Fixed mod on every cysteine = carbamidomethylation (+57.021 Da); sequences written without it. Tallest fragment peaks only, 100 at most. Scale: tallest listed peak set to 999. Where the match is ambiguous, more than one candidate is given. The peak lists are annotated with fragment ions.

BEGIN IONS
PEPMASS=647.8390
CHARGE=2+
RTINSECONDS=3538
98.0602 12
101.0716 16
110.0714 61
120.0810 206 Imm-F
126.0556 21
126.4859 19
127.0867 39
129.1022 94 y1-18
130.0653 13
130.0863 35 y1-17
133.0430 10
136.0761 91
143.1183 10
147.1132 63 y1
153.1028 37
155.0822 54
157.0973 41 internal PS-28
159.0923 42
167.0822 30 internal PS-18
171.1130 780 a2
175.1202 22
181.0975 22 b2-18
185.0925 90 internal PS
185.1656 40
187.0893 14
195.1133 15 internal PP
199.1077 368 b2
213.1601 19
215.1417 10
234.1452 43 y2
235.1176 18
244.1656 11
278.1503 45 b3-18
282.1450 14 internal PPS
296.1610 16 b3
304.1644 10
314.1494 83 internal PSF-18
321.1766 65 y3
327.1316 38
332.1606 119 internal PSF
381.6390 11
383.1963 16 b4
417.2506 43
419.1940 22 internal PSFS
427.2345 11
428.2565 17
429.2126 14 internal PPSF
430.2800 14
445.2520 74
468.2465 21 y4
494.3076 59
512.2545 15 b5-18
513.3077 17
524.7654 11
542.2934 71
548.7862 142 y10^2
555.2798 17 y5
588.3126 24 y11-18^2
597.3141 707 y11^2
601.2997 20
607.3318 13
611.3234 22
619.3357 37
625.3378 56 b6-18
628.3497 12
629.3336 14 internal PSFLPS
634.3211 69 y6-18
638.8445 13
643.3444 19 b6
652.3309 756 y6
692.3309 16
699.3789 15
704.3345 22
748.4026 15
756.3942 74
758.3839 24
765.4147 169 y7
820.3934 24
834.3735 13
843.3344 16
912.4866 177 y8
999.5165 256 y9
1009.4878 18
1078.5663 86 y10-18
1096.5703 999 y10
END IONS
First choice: TPPSFLPSFSSK (99%)
Theoretical neutral mass: 1293.6605 Da | Bonds covered: 11 of 11 | Protein: Uncharacterized protein (SMACR_09002, A0A8S9A4H8) | Position in protein: 2-13 | Precursor neutral mass: 1293.663 Da

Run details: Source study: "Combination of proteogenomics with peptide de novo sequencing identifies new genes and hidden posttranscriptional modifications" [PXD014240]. Sample organism: Sordaria macrospora. Recorded for this sample: strain: R19027 (wild type); genotype: wild type; genome: PRJNA391581; material: mycelium; time: 7 days; medium: BMM liquid medium; method: trypsin digestion, pH 8. The enzyme used for digestion was trypsin.